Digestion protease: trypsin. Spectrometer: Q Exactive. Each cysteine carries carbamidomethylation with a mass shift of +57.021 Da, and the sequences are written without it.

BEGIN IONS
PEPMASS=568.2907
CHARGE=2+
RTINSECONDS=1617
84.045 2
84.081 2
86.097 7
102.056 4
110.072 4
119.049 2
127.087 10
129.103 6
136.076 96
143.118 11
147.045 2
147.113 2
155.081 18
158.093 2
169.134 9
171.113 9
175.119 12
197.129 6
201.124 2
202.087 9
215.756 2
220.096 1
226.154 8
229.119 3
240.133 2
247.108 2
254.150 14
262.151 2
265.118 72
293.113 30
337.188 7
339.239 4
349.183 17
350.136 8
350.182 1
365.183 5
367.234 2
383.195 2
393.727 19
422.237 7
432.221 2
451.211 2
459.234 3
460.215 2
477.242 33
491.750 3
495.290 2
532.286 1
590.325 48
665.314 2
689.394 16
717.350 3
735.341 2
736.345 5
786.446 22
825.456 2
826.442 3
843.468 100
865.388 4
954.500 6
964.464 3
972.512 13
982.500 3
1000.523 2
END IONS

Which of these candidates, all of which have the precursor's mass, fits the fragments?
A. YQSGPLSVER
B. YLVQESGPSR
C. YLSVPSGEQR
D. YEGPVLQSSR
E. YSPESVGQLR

Answer: D, YEGPVLQSSR.

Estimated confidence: 99%
Explained peaks: 84.045 imm. E-H2O, 86.097 imm. L/I, 102.056 imm. E, 127.087 GP-CO internal, 136.076 imm. Y, 155.081 GP internal, 158.093 y1-NH3, 169.134 PV-CO internal, 175.119 y1, 197.129 PV internal, 254.150 GPV internal, 262.151 y2, 265.118 a2, 293.113 b2, 349.183 y3, 350.136 b3, 367.234 GPVL internal, 383.195 EGPV internal, 393.727 y7++, 422.237 y8++, 459.234 y4-H2O, 460.215 y4-NH3, 477.242 y4, 590.325 y5, 689.394 y6, 786.446 y7, 825.456 y8-H2O, 826.442 y8-NH3, 843.468 y8, 954.500 y9-H2O, 972.512 y9